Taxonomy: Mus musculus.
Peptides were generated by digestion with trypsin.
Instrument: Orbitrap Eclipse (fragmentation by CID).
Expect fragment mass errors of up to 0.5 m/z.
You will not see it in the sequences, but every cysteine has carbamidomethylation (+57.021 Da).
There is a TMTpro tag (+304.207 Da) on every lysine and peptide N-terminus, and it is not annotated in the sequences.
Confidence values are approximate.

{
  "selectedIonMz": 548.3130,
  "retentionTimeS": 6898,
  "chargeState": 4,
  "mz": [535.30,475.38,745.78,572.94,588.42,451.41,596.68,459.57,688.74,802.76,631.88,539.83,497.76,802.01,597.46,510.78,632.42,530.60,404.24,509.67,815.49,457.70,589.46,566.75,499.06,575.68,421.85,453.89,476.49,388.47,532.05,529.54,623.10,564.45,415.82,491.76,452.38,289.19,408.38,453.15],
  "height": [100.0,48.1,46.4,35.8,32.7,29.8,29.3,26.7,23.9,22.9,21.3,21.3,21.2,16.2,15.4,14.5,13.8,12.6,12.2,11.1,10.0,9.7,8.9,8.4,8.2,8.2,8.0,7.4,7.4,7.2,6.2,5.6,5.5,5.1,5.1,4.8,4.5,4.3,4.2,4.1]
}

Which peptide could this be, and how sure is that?
1) GGHPPAIQSLINLLADNR | 0.99

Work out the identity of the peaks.
289.19 [y2], 404.24 [y3], 475.38 [y4], 588.42 [y5], 815.49 [y7], 408.38 [y7(2+)], 532.05 [b8(2+)], 575.68 [b9(2+)], 631.88 [b10(2+)], 688.74 [b11(2+)], 745.78 [b12(2+)], 802.01 [b13(2+)], 623.10 [b10-H2O(2+)], 476.49 [y4+i], 589.46 [y5+i]

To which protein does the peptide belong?
Nuclear receptor coactivator 5 (Ncoa5, Q91W39), residues 336 to 353.

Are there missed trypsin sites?
Missed sites: 0.

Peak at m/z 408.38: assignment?
m/z 408.38, ion y7(2+), the last 7 residues (NLLADNR), charge 2+.

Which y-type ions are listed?
y2, y3, y4, y5 and y7.